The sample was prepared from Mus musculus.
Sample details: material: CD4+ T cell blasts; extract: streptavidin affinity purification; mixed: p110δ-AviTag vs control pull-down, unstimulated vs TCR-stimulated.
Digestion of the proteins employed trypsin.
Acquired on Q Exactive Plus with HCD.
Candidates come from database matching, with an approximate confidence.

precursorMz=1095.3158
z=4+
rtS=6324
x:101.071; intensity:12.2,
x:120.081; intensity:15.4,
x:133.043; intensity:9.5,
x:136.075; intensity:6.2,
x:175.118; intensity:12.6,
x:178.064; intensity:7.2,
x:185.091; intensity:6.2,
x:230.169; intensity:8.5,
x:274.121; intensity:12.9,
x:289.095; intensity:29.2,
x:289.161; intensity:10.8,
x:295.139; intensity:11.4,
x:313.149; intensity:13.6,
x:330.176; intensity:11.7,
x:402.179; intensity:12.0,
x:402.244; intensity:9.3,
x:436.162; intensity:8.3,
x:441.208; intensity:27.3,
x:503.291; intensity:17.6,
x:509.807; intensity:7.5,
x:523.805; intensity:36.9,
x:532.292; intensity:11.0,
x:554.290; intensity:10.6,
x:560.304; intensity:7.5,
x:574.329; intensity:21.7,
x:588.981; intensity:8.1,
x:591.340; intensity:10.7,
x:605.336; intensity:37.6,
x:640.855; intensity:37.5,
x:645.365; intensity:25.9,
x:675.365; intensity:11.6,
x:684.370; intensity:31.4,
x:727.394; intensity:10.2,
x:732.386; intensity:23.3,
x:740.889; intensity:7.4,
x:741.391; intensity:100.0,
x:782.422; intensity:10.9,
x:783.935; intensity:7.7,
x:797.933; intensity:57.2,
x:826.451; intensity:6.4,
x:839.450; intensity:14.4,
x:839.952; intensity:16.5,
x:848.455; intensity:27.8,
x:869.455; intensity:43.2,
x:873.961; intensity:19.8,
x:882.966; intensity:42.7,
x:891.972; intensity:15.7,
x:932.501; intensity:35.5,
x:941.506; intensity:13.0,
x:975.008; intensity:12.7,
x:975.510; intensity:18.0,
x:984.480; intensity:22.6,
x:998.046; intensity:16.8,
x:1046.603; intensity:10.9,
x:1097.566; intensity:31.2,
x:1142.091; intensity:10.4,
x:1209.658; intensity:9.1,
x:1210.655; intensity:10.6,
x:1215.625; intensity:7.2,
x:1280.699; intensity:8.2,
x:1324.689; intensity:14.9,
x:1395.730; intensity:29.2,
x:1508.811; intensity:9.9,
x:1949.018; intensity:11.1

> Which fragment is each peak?
101.07 imm Q, 120.08 imm F, 133.04 imm C(cam), 136.08 imm Y, 175.12 y1+, 185.09 int. PS, 230.17 intact tag, 274.12 int. LC(cam), 289.10 int. C(cam)Q, 289.16 y2+, 295.14 int. PSQ-H2O, 313.15 int. PSQ, 402.18 int. LC(cam)Q, 402.24 y3+, 436.16 int. C(cam)QF, 441.21 int. PSQQ, 503.29 y4+, 523.81 b5++, 554.29 int. PSQQI, 574.33 y5+, 588.98 y16+++, 605.34 b6++, 640.86 b7++, 645.37 y6+, 675.37 b8-H2O++, 684.37 b8++, 732.39 b9-H2O++, 741.39 b9++, 782.42 y7+, 797.93 b10++, 839.45 b11-H2O++, 839.95 b11-H2O++ 13C, 848.46 b11++, 869.46 y8+, 873.96 y16-H2O++, 882.97 y16++, 891.97 b12++, 932.50 b13-H2O++, 941.51 b13++, 975.01 y18++, 975.51 y18++ 13C, 984.48 y9+, 998.05 b14++, 1046.60 b5+, 1097.57 y10+, 1142.09 b16++, 1209.66 b6+, 1210.66 y11+, 1215.63 b17++, 1280.70 b7+, 1324.69 y12+, 1395.73 y13+, 1508.81 y14+, 1949.02 y18+

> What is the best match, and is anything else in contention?
(tmt)-K(tmt)EMAQYASNITSVLC(cam)QFPSQQIANILDSHAATLNR
Posterior probability: 0.99
Could also be: none